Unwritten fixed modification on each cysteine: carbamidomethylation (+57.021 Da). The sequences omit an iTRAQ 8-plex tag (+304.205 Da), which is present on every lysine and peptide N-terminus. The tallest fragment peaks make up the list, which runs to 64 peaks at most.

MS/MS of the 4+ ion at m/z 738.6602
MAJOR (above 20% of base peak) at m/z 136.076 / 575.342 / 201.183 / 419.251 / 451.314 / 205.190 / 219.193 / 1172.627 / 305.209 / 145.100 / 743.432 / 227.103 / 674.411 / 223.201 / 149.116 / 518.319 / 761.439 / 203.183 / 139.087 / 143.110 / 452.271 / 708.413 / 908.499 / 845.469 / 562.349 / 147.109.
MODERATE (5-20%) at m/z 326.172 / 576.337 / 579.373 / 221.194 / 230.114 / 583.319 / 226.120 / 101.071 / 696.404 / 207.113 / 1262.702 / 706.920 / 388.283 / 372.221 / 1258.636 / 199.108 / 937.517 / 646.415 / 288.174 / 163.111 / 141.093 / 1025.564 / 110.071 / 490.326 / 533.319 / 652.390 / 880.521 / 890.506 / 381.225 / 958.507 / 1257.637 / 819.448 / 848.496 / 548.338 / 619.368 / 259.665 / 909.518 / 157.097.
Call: NVGVSFYADKPEVTQEQK
How sure: high, 99%
Mods: only the fixed ones; Elemental formula: C111[13C]21H211N32[15N]3O40; Calculated mass: 2950.6168 Da; Mass error: -1.7 ppm; Bonds covered: 14 of 17; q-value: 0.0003; Source protein: Alpha-1-acid glycoprotein (AGP, A0A452E2F6); Position in protein: 140-157; Taxon: Capra hircus
Fragment annotation:
- 136.076: imm. Y
- 575.342: b3
- 419.251: b1
- 451.314: y1
- 305.209: cleaved tag
- 743.432: b5-H2O
- 227.103: internal-PE
- 674.411: b4
- 518.319: b2
- 761.439: b5
- 708.413: y3
- 908.499: b6
- 845.469: b10++
- 562.349: y2-NH3
- 579.373: y2
- 230.114: internal-TQ
- 583.319: y7++
- 101.071: imm. Q
- 1258.636: b9 M+1
- 199.108: internal-PE-CO
- 937.517: y5
- 646.415: a4
- 490.326: a2
- 890.506: b6-H2O
- 958.507: b12++
- 1257.637: b9
- 819.448: y4-NH3
- 619.368: internal-ADK
- 157.097: internal-VG

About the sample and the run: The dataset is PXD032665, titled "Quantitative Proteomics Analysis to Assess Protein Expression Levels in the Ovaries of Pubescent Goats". The specimen is from Capra hircus. Digestion of the proteins employed trypsin. Mass spectrometer: Q Exactive HF.